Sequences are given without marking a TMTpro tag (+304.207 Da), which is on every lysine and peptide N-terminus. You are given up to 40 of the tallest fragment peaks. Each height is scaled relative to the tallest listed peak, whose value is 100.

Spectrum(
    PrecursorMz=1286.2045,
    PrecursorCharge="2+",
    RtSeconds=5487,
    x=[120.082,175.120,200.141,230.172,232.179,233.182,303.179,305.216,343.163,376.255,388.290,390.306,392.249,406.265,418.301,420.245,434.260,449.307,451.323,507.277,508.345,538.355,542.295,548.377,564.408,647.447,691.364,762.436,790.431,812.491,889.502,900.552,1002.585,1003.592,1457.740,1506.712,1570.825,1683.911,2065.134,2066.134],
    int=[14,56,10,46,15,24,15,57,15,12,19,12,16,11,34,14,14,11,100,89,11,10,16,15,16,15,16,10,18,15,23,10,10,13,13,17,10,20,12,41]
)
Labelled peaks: y1 175.120, cleaved tag 305.216, internal QVD 343.163, b1 392.249, b2 507.277, b4 691.364, a5 762.436, b5 790.431, b6 889.502, b7 1002.585, b7 isotope 1003.592, y18 2065.134
Sequences that fit:
1. SDPSVVLLQQAQGQWLQVDR (90%)
Formula: C107[13C]7H184N30[15N]2O35
Explained intensity: 37%
From protein: Copine-7 (Cpne7, Q0VE82)
Residues: 40-59

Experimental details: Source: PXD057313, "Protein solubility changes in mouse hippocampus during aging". In terms of species, the sample is from Mus musculus. Sample conditions: run type: fraction series; material: hippocampus; fraction: 1. Enzyme used for proteolysis: trypsin. Instrument and fragmentation method: Orbitrap Exploris 480, HCD.